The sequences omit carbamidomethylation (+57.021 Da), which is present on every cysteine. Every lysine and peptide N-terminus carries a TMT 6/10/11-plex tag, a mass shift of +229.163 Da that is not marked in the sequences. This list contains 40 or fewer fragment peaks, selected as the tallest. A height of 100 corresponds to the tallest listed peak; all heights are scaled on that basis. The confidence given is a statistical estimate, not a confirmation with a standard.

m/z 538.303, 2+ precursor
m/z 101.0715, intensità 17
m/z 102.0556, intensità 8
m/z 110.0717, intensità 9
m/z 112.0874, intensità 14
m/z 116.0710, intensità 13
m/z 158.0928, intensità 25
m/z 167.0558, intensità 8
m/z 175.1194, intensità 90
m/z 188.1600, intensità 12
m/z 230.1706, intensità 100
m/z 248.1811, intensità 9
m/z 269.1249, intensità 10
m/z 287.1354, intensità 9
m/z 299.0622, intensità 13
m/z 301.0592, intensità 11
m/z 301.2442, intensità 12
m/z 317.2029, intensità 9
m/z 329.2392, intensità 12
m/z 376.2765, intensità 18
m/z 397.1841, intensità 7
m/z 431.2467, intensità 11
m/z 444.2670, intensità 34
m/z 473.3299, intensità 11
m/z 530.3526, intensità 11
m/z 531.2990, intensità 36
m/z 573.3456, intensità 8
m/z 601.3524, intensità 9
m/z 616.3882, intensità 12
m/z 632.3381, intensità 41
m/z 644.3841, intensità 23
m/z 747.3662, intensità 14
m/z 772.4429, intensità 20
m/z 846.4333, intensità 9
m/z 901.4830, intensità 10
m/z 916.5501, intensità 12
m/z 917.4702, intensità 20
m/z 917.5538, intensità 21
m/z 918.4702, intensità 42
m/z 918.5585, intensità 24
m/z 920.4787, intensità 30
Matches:
- VDSIQER (prob. 0.99)
Modified residues: only the fixed ones | Formula: C42[13C]4H79N12[15N]O16 | Monoisotopic mass: 1074.5872 Da | Matched intensity: 60% | Cleavages seen: 6 of 6 | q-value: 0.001 | Protein: Spectrin beta chain (SPTBN2, A0A669F186) | Position in protein: 1284-1290 | Species: Oreochromis niloticus | Measured neutral mass: 1074.591 Da | Order taken from the database: none
Annotation:
101.07	imm Q
102.06	imm E
112.09	imm R-NH3
158.09	y1-NH3
175.12	y1
230.17	tag ion
287.14	y2-NH3
301.24	a1
329.24	b1
444.27	b2
531.30	b3
616.39	a4
632.34	y5
644.38	b4
747.37	y6
772.44	b5
901.48	b6

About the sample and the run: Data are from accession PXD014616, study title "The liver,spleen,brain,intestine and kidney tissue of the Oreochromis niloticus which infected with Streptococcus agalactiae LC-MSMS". Material from Oreochromis niloticus niloticus was analysed. The sample: fraction: 5. Proteins were proteolysed with trypsin. Run on Q Exactive, fragmented with HCD.